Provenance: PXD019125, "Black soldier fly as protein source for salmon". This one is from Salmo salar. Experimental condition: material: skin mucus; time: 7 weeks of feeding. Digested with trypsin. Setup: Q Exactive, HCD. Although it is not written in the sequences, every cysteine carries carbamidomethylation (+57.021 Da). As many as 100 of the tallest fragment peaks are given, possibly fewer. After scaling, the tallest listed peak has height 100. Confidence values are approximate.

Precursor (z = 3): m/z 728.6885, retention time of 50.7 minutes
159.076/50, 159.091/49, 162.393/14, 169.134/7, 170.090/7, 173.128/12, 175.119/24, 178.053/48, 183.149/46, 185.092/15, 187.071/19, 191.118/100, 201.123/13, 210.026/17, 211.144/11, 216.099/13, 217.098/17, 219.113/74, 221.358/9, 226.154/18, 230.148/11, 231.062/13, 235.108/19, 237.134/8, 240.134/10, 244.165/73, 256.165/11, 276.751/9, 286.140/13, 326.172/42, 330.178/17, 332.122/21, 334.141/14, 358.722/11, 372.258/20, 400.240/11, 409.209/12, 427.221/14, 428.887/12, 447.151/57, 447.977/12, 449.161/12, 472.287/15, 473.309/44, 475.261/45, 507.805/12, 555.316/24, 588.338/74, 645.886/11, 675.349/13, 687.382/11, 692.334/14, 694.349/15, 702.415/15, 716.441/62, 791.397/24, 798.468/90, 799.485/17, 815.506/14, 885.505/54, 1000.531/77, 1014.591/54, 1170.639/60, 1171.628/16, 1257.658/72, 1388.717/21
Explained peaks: y2 244.165 | y3 372.258 | y4 473.309 | y5 588.338 | y7 798.468 | y8 885.505 | y9 1000.531 | y11 1170.639 | y12 1257.658 | y13 1388.717 | b2 219.113 | b3 334.141 | b4 449.161 | y2-H2O 226.154 | a2 191.118 | internal AD-CO 159.076 | internal SL-CO 173.128 | internal PL-CO 183.149 | internal SP 185.092 | internal AD 187.071 | internal SL 201.123 | internal PL 211.144 | internal FS-H2O 217.098 | internal TK 230.148 | internal DD 231.062 | internal FS 235.108 | internal GLD 286.140 | internal PLD 326.172 | internal PLDT 427.221 | internal PLDTK 555.316
Best hit: FADDFSLMSGLDSPLDTKPK - 99%
Calculated mass: 2183.0456 Da
Mass error: -0.9 ppm
Share of listed intensity explained: 61%
Cleavages seen: 13 of 19
Neutral mass: 2183.044 Da
Residues whose order the peaks leave open: F1-A2, F5-L7, G10-L11, P14-L15, P19-K20